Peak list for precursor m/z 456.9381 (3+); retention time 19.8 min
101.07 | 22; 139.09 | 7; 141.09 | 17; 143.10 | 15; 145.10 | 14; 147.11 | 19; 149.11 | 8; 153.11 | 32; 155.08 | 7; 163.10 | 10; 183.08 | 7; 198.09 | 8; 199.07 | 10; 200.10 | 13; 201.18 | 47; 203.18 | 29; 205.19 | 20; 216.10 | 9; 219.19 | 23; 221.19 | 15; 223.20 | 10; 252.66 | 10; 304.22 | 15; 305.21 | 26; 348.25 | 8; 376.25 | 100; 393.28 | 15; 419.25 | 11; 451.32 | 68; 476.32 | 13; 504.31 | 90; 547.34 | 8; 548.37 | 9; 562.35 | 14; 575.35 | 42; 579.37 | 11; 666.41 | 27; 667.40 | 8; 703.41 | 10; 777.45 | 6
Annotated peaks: Q immonium 101.07, int(QS-H2O) 198.09, int(QA) 200.10, int(QS) 216.10, intact tag 305.21, a1 348.25, b1 376.25, y1 451.32, a2 476.32, b2 504.31, y2-NH3 562.35, b3 575.35, y3 666.41, b4 703.41, y4-NH3 777.45
Ranking:
1. [+304.2054]-AQAQSQK[+304.2054], firm
PTMs: an iTRAQ 8-plex tag on the N-terminus and an iTRAQ 8-plex tag on K7; Chemical formula: C44[13C]14H101N17[15N]2O18; Theoretical neutral mass: 1367.7982 Da; Share of listed intensity explained: 55%; Organism: Homo sapiens; Stretches of unproven order: S5-Q6

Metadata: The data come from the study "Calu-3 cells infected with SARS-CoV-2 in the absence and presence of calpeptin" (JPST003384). The sample comes from Homo sapiens. Experimental condition: strain: Calu-3; material: cells. Digestion enzyme: trypsin. The measurements were made on TripleTOF 5600.